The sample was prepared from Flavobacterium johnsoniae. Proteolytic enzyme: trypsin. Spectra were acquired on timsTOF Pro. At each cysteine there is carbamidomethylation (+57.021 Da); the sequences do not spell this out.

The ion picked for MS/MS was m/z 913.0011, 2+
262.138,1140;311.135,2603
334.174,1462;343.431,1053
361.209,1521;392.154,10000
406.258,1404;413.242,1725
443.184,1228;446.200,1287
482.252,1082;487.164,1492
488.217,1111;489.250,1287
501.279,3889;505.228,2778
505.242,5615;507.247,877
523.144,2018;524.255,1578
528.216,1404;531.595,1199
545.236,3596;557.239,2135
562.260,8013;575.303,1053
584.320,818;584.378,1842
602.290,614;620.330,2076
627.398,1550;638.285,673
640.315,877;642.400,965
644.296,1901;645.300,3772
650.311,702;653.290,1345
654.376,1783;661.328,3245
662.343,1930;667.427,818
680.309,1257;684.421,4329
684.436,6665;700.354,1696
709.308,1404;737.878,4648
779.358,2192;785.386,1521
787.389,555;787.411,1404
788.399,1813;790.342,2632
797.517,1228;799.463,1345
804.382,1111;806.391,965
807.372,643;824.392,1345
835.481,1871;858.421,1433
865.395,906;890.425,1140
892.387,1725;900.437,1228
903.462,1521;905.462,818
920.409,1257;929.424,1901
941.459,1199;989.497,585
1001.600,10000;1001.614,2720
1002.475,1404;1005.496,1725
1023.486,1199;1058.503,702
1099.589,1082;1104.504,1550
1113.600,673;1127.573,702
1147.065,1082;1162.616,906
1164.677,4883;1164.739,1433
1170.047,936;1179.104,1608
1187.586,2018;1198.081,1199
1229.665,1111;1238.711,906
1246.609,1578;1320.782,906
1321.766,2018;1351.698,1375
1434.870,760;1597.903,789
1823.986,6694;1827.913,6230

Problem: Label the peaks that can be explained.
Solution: 262.138: y2; 361.209: y3; 684.436: y6; 797.517: y7; 1001.600: y9; 1164.677: y10; 1320.782: y12; 392.154: b3; 505.242: b4; 562.260: b5; 661.328: b6; 824.392: b7; 1351.698: b12; 488.217: b4-NH3; 545.236: b5-NH3; 644.296: b6-NH3; 806.391: b7-H2O; 807.372: b7-NH3; 334.174: YIG internal

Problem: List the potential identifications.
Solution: NNYIGVYGFLPLIVDK, confident

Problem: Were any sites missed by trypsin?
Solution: No.

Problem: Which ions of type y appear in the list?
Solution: y2, y3, y6, y7, y9, y10 and y12.

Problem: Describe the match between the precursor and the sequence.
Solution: The m/z calculates to 912.9984, so the error is +3.0 ppm.